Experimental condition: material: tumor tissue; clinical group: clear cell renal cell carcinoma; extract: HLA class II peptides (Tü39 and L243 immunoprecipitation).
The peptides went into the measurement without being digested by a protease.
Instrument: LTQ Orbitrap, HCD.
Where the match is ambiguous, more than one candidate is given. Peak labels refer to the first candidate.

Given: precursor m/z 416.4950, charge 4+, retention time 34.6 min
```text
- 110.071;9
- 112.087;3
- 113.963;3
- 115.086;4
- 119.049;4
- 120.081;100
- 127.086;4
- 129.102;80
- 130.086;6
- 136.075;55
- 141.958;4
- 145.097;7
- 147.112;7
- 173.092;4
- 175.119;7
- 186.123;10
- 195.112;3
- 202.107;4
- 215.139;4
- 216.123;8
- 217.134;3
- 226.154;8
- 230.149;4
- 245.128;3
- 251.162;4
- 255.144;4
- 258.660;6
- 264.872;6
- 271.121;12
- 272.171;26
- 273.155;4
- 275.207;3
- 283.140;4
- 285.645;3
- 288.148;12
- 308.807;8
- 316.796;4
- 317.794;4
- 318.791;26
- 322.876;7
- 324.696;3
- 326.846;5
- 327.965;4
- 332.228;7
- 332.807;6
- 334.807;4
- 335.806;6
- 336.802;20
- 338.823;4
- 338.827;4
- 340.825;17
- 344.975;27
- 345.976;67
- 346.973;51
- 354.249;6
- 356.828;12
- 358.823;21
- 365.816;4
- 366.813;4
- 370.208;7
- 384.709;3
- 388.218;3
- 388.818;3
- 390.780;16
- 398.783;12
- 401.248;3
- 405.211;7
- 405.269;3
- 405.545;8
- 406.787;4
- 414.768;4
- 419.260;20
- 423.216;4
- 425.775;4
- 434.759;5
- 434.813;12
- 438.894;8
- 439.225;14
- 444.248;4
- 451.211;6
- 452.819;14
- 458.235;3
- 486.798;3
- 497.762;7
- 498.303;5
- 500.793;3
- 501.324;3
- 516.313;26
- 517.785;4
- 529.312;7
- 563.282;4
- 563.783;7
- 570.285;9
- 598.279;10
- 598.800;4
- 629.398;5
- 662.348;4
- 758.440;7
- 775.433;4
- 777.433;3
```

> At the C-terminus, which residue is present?
K = lysine.

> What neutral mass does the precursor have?
The neutral mass is 1661.951 Da, from (m/z − 1.00728) × 4.

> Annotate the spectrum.
147.112  y1 +K
275.207  y2 +K
332.228  y3 +G
419.260  y4 +S
516.313  y5 +P
258.660  y5++
629.398  y6 +L
758.440  y7 +E
245.128  b2 +FP
529.312  b5 +KGV
777.433  b7 +FT
517.785  b9++ +KE
129.102  y1-H2O
130.086  y1-NH3
401.248  y4-H2O
498.303  y5-H2O
217.134  a2
255.144  int. SGK-H2O
273.155  int. SGK
370.208  int. PSGK
405.211  int. GVFT
120.081  Imm-F

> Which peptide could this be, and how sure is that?
FPKGVFTKELPSGKK (99%)

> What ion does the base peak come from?
The peak at m/z 120.081 comes from Imm-F, that is, the immonium ion of phenylalanine.

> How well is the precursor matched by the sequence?
Calc. m/z 416.4949, error +0.3 ppm.